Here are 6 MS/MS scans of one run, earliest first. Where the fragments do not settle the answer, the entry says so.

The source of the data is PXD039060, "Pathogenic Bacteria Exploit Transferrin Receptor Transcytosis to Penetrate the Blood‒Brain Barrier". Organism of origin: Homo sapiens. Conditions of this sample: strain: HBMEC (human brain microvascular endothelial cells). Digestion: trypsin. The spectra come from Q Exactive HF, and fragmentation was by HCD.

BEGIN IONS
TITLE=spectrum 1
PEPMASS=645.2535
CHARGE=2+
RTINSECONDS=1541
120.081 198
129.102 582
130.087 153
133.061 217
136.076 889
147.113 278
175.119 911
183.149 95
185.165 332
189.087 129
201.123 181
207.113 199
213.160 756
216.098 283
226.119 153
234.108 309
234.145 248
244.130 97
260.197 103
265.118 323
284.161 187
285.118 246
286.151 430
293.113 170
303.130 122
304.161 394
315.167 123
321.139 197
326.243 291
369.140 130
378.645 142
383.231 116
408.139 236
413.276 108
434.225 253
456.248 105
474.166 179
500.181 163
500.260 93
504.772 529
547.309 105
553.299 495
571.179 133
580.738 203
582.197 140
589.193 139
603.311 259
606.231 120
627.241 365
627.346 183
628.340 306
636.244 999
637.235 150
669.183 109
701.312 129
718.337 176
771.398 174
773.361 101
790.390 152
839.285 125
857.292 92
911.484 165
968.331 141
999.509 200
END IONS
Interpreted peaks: y1 175.119 | y2 304.161 | y5 603.311 | y6 718.337 | b8 857.292 | y2-H2O 286.151 | y6-NH3 701.312 | b6-H2O 669.183 | b8-H2O 839.285 | b9-H2O 968.331 | a3 244.130 | precursor-H2O(2+) 636.244 | imm. F 120.081
Top hit: EAAFDDAVEER with a calcium ion in place of two protons (+37.947 Da); the site is not settled
Match confidence: good, 90%

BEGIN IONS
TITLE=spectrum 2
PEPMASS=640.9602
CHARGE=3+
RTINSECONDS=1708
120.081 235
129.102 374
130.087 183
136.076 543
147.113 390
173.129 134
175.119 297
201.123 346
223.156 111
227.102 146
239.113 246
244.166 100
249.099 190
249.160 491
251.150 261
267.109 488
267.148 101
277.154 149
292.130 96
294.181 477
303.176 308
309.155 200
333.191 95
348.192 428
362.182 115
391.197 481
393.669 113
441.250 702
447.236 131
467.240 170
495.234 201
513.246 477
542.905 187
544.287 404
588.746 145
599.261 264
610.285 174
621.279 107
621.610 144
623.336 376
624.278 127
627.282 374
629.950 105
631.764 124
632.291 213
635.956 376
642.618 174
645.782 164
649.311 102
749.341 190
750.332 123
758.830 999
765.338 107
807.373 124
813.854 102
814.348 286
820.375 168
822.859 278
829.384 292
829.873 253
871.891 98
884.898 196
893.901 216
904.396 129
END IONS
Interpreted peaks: y1 175.119 | y2 303.176 | y6 749.341 | y10(2+) 645.782 | y12(2+) 758.830 | y13(2+) 822.859 | y14(2+) 904.396 | b2 277.154 | y13-H2O(2+) 813.854 | y13-NH3(2+) 814.348 | a2 249.160 | imm. Y 136.076
Top hit: LYQPEYQEVSTEEQR + a sodium ion in place of a proton (+21.982 Da) (site open)
Match confidence: good, 90%

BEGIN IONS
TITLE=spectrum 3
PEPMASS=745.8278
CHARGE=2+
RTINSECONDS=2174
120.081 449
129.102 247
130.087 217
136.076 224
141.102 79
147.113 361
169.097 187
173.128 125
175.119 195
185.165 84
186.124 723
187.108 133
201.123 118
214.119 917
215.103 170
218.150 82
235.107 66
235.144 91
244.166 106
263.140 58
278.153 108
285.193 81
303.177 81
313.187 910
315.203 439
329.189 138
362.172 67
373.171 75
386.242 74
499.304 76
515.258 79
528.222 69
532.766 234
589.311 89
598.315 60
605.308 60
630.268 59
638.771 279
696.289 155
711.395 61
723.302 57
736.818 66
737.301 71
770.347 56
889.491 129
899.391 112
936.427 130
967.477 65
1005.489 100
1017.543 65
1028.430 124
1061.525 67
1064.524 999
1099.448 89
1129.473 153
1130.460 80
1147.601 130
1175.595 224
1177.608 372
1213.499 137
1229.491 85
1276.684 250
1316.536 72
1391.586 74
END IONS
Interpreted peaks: y1 147.113 | y2 278.153 | y6 770.347 | y7 899.391 | y8 1028.430 | y9 1129.473 | y10(2+) 638.771 | y11 1391.586 | y11(2+) 696.289 | b2 215.103 | b3 362.172 | b9 1099.448 | b10 1213.499 | y1-H2O 129.102 | y1-NH3 130.087 | y10-NH3(2+) 630.268 | a2 187.108 | precursor-H2O(2+) 736.818 | precursor-NH3(2+) 737.301 | imm. F 120.081
Top hit: VDFTEEEINNMK with a sodium ion in place of a proton (+21.982 Da) (unlocalised)
Match confidence: good, 90%

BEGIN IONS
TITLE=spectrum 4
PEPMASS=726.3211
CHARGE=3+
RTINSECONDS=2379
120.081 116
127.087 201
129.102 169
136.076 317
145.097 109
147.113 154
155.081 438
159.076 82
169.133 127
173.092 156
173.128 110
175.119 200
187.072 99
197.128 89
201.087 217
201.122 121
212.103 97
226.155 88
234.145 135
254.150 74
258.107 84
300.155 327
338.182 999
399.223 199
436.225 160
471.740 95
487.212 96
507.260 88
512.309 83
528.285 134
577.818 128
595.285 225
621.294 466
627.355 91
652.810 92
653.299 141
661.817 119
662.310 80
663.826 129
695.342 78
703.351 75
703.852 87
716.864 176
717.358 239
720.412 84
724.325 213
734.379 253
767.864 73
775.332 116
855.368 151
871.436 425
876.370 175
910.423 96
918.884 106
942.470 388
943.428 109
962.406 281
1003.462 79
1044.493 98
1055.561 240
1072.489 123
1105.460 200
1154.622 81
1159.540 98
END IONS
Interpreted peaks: y1 175.119 | y2 338.182 | y5 595.285 | y6 724.325 | y7 855.368 | y9 1105.460 | y13(2+) 775.332 | y16(2+) 918.884 | y17(2+) 962.406 | b2 155.081 | b3 254.150 | b9 876.370 | b11 1072.489 | a2 127.087 | a3 226.155 | a11 1044.493 | int AAD 258.107 | imm. Y 136.076
Top hit: GPVSGTEPEPVYSMEAADYR and a sodium ion in place of a proton (+21.982 Da), position not fixed by the fragments
Match confidence: good, 90%

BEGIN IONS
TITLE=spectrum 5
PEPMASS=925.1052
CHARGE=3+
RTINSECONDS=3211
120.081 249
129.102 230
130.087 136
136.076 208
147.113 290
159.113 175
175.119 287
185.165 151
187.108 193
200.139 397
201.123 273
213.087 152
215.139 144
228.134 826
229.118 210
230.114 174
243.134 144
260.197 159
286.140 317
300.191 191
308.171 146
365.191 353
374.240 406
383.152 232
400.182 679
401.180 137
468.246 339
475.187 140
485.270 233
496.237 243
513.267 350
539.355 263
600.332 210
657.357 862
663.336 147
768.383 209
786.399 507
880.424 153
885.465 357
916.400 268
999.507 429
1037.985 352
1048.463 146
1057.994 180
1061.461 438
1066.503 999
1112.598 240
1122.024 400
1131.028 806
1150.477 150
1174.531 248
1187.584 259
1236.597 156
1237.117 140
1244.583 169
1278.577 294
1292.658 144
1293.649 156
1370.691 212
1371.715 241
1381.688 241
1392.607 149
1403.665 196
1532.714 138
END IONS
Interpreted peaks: y1 147.113 | y2 260.197 | y3(2+) 159.113 | y4 374.240 | y6 600.332 | y7 657.357 | y8 786.399 | y9 885.465 | y10 999.507 | y11 1112.598 | y14 1381.688 | y15 1532.714 | y17(2+) 880.424 | y20(2+) 1037.985 | y21(2+) 1066.503 | y22(2+) 1131.028 | y24(2+) 1244.583 | b3 286.140 | b4 400.182 | b5 513.267 | b13 1392.607 | y1-H2O 129.102 | y1-NH3 130.087 | y3-NH3 300.191 | y5-H2O 485.270 | y8-H2O 768.383 | y21-NH3(2+) 1057.994 | y22-H2O(2+) 1122.024 | b4-NH3 383.152 | b5-NH3 496.237 | int IN-CO 200.139 | int DI-CO 201.123 | int PD 213.087 | int IE-CO 215.139 | int IN 228.134 | int DI 229.118 | int IE 243.134
Top hit: GDINIEGPSMNIEGPDLNVEGPEGGLK, carrying a sodium ion in place of a proton (+21.982 Da) at an undetermined site
Match confidence: good, 90%

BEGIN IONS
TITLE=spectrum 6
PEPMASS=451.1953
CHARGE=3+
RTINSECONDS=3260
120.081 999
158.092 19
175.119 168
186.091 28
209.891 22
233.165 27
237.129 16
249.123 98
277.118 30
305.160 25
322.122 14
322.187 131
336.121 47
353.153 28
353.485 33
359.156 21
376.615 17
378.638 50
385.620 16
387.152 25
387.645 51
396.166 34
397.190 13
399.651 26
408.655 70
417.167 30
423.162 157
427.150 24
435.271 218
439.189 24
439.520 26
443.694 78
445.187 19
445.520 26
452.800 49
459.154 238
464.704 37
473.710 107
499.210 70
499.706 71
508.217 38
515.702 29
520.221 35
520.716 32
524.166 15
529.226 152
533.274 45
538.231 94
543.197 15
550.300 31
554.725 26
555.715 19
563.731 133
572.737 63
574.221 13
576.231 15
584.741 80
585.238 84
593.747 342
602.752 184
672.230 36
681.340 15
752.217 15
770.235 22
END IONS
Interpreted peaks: none
Top hit: not identified